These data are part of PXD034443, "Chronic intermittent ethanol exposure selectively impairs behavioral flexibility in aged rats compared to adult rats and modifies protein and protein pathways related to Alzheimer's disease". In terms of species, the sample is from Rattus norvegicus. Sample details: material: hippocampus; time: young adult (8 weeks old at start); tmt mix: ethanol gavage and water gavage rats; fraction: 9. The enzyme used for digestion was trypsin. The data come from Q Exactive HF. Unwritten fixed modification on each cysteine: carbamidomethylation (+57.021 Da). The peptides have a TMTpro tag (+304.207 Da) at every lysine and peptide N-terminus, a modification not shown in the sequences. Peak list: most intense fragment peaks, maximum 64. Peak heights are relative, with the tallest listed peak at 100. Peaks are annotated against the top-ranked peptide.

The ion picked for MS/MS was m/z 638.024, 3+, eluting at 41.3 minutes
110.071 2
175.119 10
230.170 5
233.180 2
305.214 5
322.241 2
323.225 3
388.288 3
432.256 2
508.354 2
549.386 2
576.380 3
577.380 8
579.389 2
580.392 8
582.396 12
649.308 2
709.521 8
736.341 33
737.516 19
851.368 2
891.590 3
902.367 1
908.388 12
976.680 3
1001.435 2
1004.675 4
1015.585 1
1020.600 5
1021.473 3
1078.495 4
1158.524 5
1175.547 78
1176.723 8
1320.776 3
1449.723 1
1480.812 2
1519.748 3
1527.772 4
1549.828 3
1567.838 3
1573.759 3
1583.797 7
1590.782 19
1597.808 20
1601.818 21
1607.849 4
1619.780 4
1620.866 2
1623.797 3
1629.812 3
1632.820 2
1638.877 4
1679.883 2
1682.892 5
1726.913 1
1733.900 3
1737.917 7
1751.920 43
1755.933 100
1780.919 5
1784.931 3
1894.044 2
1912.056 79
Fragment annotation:
175.119	y1
432.256	y4
649.308	y6
736.341	y7
851.368	y8
908.388	y9
1021.473	y10
1078.495	y11
1175.547	y12
737.516	b1
891.590	b3
1004.675	b4
1176.723	b6
1320.776	b8
1480.812	b9
1567.838	b10
1638.877	b11
1158.524	y12-NH3
1549.828	b10-H2O
1620.866	b11-H2O
709.521	a1
976.680	a4
1912.056	parent
305.214	tag ion
Putative IDs:
- KPGIGDSGCSAVR 0.99
Molecular formula: C68[13C]14H140N20[15N]4O25S | Explained intensity: 47% | Protein match: Immunity-related GTPase Q (Irgq, A0ABK0M2S5) | Location: 482-494 | Organism: Rattus norvegicus | Precursor neutral mass: 1911.050 Da